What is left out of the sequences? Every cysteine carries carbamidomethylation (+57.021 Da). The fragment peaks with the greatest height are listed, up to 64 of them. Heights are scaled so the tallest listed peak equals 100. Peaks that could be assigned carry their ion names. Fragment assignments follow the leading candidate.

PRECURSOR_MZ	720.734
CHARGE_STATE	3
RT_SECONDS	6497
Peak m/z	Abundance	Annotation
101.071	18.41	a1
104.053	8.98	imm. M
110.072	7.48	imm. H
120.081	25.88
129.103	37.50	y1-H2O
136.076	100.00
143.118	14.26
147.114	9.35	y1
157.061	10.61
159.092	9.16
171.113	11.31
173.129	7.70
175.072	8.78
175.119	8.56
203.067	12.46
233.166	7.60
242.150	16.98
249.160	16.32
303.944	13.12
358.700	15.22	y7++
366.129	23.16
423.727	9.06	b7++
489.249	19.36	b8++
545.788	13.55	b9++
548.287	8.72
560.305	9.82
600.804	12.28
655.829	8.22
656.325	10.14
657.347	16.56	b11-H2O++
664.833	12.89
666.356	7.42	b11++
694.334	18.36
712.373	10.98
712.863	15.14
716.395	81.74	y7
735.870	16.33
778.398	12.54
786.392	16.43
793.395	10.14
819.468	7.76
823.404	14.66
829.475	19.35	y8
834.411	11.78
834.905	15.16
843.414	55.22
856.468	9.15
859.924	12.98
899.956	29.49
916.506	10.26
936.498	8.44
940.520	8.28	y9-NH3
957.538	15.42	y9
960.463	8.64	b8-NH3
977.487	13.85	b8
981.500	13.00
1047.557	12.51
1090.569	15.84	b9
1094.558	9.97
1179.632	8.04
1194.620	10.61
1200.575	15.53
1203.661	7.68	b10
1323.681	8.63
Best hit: QQPHLLEMLIQLPANSVTK (probable, 90%)
PTMs: none
Formula: C96H162N26O28S
Intensity explained: 32%
Protein match: GPI-anchor transamidase component PIGT (Pigt, Q8BXQ2)
Position in protein: 427-445
Residues whose order the peaks leave open: Q1-E7, P13-T18

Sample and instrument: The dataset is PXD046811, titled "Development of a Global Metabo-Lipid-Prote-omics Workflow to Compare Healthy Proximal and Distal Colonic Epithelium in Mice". The analysed material came from Mus musculus. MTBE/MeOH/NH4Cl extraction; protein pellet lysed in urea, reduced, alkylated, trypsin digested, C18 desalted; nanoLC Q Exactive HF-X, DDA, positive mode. Sample details: genotype: wild type; health: healthy. Proteolysis was carried out with trypsin. MS2 spectra: HCD, acquired on Q Exactive HF-X.